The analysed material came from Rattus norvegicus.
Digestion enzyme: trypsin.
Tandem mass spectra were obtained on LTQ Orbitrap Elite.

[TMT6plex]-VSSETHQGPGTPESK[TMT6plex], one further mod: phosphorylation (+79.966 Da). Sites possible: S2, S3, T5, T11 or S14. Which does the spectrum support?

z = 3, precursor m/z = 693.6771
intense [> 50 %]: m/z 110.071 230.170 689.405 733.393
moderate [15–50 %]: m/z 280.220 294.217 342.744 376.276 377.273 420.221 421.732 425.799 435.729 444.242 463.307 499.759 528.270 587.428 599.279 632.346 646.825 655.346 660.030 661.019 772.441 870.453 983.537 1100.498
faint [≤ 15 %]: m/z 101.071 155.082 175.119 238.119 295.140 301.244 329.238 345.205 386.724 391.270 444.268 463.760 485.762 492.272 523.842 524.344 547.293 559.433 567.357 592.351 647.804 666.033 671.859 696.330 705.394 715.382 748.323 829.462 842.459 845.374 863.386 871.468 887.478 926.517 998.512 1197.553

The site that agrees with y2 at 463.307, y3 at 592.351 and y4 at 689.405 is T11 and not S14. Placement on T11 fits b7 2+ at 499.759, b8 2+ at 528.270 and b5 at 733.393; placement on T5 does not. T11, not S3, is consistent with b8 2+ at 528.270, b4 at 632.346 and b5 at 733.393. Site = T11; peptide = [TMT6plex]-VSSETHQGPGT[Phospho]PESK[TMT6plex].

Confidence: 0.99
Annotated peaks: 689.405 y4, 230.170 intact tag, 110.071 imm H, 733.393 b5, 632.346 b4, 463.307 y2, 983.537 y8-H3PO4, 528.270 b8 2+, 499.759 b7 2+, 870.453 b6, 646.825 b11-H3PO4 2+, 435.729 b6 2+, 772.441 y5-H3PO4, 661.019 prec-H3PO4 3+, 376.276 y1, 715.382 b5-H2O, 386.724 y5-H3PO4 2+, 842.459 a6, 829.462 y6-H3PO4, 592.351 y3, 926.517 y7-H3PO4, 329.238 b1, 492.272 y8-H3PO4 2+, 998.512 b7, 101.071 imm Q, 705.394 a5, 345.205 y4 2+, 155.082 int(GP), 301.244 a1, 463.760 y7-H3PO4 2+